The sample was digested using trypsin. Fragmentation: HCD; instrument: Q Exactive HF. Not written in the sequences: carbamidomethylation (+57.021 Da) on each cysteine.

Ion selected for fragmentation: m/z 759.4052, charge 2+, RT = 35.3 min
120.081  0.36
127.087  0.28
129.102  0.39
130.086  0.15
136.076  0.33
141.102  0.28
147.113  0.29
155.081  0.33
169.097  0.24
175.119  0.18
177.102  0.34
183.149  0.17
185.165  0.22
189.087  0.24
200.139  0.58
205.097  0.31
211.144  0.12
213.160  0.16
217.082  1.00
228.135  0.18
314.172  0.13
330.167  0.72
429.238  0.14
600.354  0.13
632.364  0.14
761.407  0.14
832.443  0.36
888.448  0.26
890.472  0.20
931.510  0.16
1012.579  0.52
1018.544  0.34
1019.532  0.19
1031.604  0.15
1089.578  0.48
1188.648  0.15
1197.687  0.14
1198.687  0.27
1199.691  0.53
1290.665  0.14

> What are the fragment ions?
| m/z | ion |
|---|---|
| 217.082 | b2 |
| 330.167 | b3 |
| 1089.578 | y11 |
| 129.102 | y1-H2O |
| 832.443 | y8 |
| 1018.544 | y10 |
| 147.113 | y1 |
| 189.087 | a2 |
| 931.510 | y9 |
| 1188.648 | y12 |
| 130.086 | y1-NH3 |
| 632.364 | y6 |
| 429.238 | b4 |
| 761.407 | y7 |
| 314.172 | int. AEL |

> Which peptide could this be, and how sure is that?
SELVASVAEAAELTK
Probability: 99%

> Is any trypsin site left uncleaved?
Zero.

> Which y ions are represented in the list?
y1, y6, y7, y8, y9, y10, y11 and y12.

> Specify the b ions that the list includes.
b2, b3 and b4.